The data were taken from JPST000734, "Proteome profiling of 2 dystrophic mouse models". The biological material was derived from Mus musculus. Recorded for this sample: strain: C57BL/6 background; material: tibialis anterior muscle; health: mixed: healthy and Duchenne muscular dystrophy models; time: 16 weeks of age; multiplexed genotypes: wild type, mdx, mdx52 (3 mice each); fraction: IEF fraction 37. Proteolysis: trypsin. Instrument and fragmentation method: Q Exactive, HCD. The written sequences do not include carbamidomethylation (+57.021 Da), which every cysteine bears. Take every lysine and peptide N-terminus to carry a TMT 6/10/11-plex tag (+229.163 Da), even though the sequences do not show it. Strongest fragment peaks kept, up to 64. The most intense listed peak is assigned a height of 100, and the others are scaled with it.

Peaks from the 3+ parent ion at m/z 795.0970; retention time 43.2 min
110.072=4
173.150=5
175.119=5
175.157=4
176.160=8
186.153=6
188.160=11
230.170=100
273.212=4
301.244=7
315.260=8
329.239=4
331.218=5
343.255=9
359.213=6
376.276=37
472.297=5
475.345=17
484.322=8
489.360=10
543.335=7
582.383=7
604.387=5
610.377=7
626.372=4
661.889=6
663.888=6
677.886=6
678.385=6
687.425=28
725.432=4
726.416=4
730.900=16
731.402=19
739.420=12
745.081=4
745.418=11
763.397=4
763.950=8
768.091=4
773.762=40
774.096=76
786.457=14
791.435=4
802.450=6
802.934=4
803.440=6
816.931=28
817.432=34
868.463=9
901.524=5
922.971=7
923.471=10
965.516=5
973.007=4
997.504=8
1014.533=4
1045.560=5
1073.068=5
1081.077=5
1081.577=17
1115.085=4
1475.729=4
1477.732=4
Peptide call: ID(-h2o)VAEEEKYDM(ox)EVK - fairly high, 90%
Monoisotopic mass: 2382.2597 Da
Precursor error: +4.0 ppm
Bonds covered: 11 of 13
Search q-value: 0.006
Precursor neutral mass: 2382.269 Da
Peak annotations:
110.072=4 <?>
173.150=5 <?>
175.119=5 <?>
175.157=4 <?>
176.160=8 <?>
186.153=6 <?>
188.160=11 <?>
230.170=100 <whole tag>
273.212=4 <?>
301.244=7 <?>
315.260=8 <a1>
329.239=4 <?>
331.218=5 <?>
343.255=9 <b1>
359.213=6 <?>
376.276=37 <y1>
472.297=5 <?>
475.345=17 <y2>
484.322=8 <?>
489.360=10 <?>
543.335=7 <?>
582.383=7 <a4>
604.387=5 <y3>
610.377=7 <b4>
626.372=4 <?>
661.889=6 <?>
663.888=6 <?>
677.886=6 <b8^2>
678.385=6 <b8^2 isotope>
687.425=28 <y4-64>
725.432=4 <?>
726.416=4 <?>
730.900=16 <?>
731.402=19 <?>
739.420=12 <b5>
745.081=4 <?>
745.418=11 <?>
763.397=4 <?>
763.950=8 <?>
768.091=4 <?>
773.762=40 <precursor-64^3>
774.096=76 <precursor-64^3 isotope>
786.457=14 <?>
791.435=4 <?>
802.450=6 <y5-64>
802.934=4 <?>
803.440=6 <?>
816.931=28 <b10^2>
817.432=34 <b10^2 isotope>
868.463=9 <b6>
901.524=5 <?>
922.971=7 <y11^2>
923.471=10 <y11^2 isotope>
965.516=5 <y6-64>
973.007=4 <?>
997.504=8 <b7>
1014.533=4 <?>
1045.560=5 <?>
1073.068=5 <?>
1081.077=5 <?>
1081.577=17 <?>
1115.085=4 <?>
1475.729=4 <?>
1477.732=4 <?>